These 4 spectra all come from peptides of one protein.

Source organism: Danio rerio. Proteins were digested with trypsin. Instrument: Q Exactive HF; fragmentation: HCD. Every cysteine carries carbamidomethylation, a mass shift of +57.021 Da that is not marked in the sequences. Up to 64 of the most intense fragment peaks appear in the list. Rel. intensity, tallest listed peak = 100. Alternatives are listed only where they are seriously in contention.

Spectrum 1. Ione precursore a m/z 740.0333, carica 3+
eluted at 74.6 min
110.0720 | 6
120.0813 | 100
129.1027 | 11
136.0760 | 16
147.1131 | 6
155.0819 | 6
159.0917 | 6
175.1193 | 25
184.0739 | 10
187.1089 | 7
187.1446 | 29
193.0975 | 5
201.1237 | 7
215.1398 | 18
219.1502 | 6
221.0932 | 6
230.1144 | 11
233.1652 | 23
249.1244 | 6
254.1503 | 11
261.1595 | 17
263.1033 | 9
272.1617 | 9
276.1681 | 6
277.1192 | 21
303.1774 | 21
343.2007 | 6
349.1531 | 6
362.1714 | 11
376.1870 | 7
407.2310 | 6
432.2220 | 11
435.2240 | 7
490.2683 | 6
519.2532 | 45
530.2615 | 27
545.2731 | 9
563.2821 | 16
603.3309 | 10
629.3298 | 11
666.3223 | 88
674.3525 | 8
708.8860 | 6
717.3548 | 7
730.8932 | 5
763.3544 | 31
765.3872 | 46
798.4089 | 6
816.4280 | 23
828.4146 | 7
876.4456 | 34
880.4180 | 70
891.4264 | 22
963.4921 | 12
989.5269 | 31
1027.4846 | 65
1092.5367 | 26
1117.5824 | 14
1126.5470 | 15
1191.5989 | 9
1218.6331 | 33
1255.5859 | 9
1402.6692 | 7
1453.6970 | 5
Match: TLGYQPGVFEVFDVFSEQR, almost certain, 99%
Assignments: {"120.0813": "imm F", "136.0760": "imm Y", "155.0819": "internal-PG", "175.1193": "y1", "187.1446": "a2", "193.0975": "internal-GY-CO", "215.1398": "b2", "221.0932": "internal-GY", "249.1244": "internal-FE-CO", "254.1503": "b3-H2O", "263.1033": "internal-FD", "272.1617": "b3", "277.1192": "internal-FE", "303.1774": "y2", "349.1531": "internal-GYQ", "362.1714": "internal-VFD", "376.1870": "internal-VFE", "407.2310": "a4", "432.2220": "y3", "435.2240": "b4", "519.2532": "y4", "530.2615": "internal-PGVFE", "545.2731": "b5-H2O", "563.2821": "b5", "629.3298": "internal-PGVFEV", "666.3223": "y5", "717.3548": "b7", "765.3872": "y6", "798.4089": "b8-H2O", "816.4280": "b8", "828.4146": "y14++", "880.4180": "y7", "963.4921": "b9", "1027.4846": "y8", "1092.5367": "b10", "1126.5470": "y9", "1191.5989": "b11", "1255.5859": "y10", "1402.6692": "y11", "1453.6970": "b13"}

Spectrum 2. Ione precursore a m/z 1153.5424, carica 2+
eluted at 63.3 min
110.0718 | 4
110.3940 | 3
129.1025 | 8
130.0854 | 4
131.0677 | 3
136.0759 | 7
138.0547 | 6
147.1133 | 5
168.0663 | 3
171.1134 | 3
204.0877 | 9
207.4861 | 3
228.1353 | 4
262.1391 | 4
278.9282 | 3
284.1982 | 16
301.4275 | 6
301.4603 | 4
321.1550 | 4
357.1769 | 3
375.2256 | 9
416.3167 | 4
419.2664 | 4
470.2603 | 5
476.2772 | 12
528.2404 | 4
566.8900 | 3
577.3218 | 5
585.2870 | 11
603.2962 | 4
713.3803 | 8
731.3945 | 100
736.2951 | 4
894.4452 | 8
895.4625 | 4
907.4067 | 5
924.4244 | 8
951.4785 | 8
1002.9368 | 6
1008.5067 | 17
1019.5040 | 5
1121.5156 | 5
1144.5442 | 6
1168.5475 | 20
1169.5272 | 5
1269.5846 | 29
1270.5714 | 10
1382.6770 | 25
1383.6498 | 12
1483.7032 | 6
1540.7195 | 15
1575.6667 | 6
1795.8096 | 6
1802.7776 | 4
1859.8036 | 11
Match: LGIYGDM[+15.9949]GTLTCGGYPGTTLDK, almost certain, 99%
Assignments: {"129.1025": "y1-H2O", "130.0854": "y1-NH3", "136.0759": "imm Y", "147.1133": "y1", "171.1134": "b2", "262.1391": "y2", "284.1982": "b3", "357.1769": "internal-PGTT", "375.2256": "y3", "470.2603": "internal-PGTTL", "476.2772": "y4", "577.3218": "y5", "585.2870": "internal-PGTTLD", "713.3803": "y7-H2O", "731.3945": "y7", "894.4452": "y8", "924.4244": "b9", "951.4785": "y9", "1002.9368": "y19-H2O++", "1008.5067": "y10", "1019.5040": "b10-H2O", "1144.5442": "parent-H2O++", "1168.5475": "y11", "1269.5846": "y12", "1382.6770": "y13", "1483.7032": "y14", "1540.7195": "y15", "1575.6667": "b15", "1802.7776": "y17", "1859.8036": "y18"}

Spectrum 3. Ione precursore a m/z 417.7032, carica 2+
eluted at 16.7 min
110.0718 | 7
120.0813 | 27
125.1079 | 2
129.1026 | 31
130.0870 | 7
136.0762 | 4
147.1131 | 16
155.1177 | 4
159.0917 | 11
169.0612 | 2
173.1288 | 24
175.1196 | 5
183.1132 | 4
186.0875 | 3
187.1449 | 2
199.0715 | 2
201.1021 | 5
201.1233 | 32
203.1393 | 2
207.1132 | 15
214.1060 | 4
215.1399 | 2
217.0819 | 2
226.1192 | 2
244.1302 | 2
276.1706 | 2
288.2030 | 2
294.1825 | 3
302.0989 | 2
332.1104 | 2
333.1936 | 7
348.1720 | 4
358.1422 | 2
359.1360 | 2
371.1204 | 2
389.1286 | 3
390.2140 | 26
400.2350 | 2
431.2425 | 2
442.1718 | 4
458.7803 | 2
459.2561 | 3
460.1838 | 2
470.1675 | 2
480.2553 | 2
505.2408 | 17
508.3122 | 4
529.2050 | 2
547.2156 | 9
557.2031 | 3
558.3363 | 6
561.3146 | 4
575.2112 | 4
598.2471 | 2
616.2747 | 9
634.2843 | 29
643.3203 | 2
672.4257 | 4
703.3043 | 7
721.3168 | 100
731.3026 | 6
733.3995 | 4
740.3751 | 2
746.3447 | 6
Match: LSEDGWK, almost certain, 99%
Assignments: {"129.1026": "y1-H2O", "130.0870": "y1-NH3", "147.1131": "y1", "159.0917": "imm W", "173.1288": "a2", "183.1132": "b2-H2O", "199.0715": "internal-SE-H2O", "201.1233": "b2", "217.0819": "internal-SE", "302.0989": "internal-EDG", "332.1104": "internal-SED", "333.1936": "y2", "359.1360": "internal-DGW", "389.1286": "internal-SEDG", "390.2140": "y3", "505.2408": "y4", "616.2747": "y5-H2O", "634.2843": "y5", "703.3043": "y6-H2O", "721.3168": "y6"}

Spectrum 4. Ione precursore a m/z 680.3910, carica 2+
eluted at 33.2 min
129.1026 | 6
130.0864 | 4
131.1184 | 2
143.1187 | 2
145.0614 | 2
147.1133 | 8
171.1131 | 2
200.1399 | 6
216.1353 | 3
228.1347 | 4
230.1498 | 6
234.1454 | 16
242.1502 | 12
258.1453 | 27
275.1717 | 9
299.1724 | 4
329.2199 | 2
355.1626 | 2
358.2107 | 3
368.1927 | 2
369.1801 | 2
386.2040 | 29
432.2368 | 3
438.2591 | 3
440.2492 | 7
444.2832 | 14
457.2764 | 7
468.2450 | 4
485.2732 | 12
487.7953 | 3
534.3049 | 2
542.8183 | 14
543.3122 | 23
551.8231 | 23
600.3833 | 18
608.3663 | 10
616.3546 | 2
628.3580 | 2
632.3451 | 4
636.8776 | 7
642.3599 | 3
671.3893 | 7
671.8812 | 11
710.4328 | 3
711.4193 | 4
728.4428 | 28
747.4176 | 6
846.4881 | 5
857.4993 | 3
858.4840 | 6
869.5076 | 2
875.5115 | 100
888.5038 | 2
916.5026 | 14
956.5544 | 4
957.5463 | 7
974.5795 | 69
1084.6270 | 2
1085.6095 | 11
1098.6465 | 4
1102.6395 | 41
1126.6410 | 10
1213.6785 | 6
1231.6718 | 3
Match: SGIQVFQRPLSK, almost certain, 99%
Assignments: {"129.1026": "y1-H2O", "130.0864": "y1-NH3", "143.1187": "internal-GI-CO", "145.0614": "b2", "147.1133": "y1", "171.1131": "internal-GI", "200.1399": "internal-QV-CO", "216.1353": "y2-H2O", "228.1347": "internal-QV", "230.1498": "a3", "234.1454": "y2", "242.1502": "internal-IQ", "258.1453": "b3", "299.1724": "internal-GIQ", "329.2199": "y3-H2O", "358.2107": "a4", "368.1927": "b4-H2O", "369.1801": "b4-NH3", "386.2040": "b4", "432.2368": "internal-FQR", "438.2591": "y7++", "444.2832": "y4", "457.2764": "a5", "468.2450": "b5-NH3", "485.2732": "b5", "487.7953": "y8++", "542.8183": "y9-H2O++", "543.3122": "y9-NH3++", "551.8231": "y9++", "600.3833": "y5", "608.3663": "y10++", "628.3580": "y11-NH3++", "632.3451": "b6", "636.8776": "y11++", "671.3893": "parent-H2O++", "671.8812": "parent-NH3++", "710.4328": "y6-H2O", "711.4193": "y6-NH3", "728.4428": "y6", "857.4993": "y7-H2O", "858.4840": "y7-NH3", "875.5115": "y7", "888.5038": "a8", "916.5026": "b8", "957.5463": "y8-NH3", "974.5795": "y8", "1084.6270": "y9-H2O", "1085.6095": "y9-NH3", "1098.6465": "a10", "1102.6395": "y9", "1126.6410": "b10", "1213.6785": "b11"}

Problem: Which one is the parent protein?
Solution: Alpha-galactosidase (naga, A0A0R4IJL2).

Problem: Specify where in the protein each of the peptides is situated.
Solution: LSEDGWK (62-68), LGIYGDMGTLTCGGYPGTTLDK (117-138), SGIQVFQRPLSK (323-334), TLGYQPGVFEVFDVFSEQR (358-376).

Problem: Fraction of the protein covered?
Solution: Covered: 60 of 437 residues = 14%.